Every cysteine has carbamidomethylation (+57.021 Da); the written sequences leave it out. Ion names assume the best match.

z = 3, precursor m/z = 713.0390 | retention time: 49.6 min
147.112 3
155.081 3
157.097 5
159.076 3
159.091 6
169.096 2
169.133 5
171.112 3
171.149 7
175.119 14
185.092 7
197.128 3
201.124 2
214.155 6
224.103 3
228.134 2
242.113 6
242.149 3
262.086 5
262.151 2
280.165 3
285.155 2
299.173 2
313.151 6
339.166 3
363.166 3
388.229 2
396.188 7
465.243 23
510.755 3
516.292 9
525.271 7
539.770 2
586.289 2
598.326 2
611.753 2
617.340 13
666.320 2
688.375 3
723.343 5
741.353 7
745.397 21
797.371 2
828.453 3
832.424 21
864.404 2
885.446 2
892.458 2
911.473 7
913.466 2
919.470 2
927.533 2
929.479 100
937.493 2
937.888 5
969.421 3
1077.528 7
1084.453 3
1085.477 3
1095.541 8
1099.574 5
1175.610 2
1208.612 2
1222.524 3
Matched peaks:
155.081	internal GP
157.097	internal PS-CO
159.076	internal TG
169.133	internal PV-CO
171.112	internal LG
175.119	y_1
185.092	internal PS
197.128	internal PV
201.124	internal VT
214.155	a_2
224.103	internal GPS-H2O
228.134	internal LGG
242.113	internal GPS
242.149	b_2
285.155	internal LGGG
299.173	b_3
313.151	internal PSGA
339.166	b_4-NH3
388.229	y_4
396.188	b_5-NH3
465.243	y_11++
516.292	y_6
617.340	y_7
666.320	b_8-H2O
688.375	y_8
723.343	b_9-H2O
741.353	b_9
745.397	y_9
832.424	y_10
911.473	y_11-H2O
919.470	b_11-H2O
929.479	y_11
1077.528	b_13-H2O
1095.541	b_13
1099.574	y_13
1208.612	b_14
Plausible peptides: {"QLGGGPSSGPVTGLPSGATGAAAAR": "99%"}
Calculated mass: 2136.0923 Da | Error: +1.3 ppm | Cleavages seen: 13 of 24 | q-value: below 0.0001 | Protein: SAM domain-containing protein (PANT1444_LOCUS18438, A0A7S0NCY1) | Position in protein: 260-284 | Protein's organism: Phaeocystis antarctica | Neutral mass: 2136.095 Da | Residues the ladder does not order: Q1-L2, G4-G9, P10-T12, G20-A21

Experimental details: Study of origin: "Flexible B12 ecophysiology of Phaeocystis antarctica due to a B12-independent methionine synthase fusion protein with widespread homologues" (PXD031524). Sample: Phaeocystis antarctica. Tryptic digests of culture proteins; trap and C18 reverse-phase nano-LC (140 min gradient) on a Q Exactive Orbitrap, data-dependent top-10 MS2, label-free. enzyme=trypsin. The measurements were made on Q Exactive.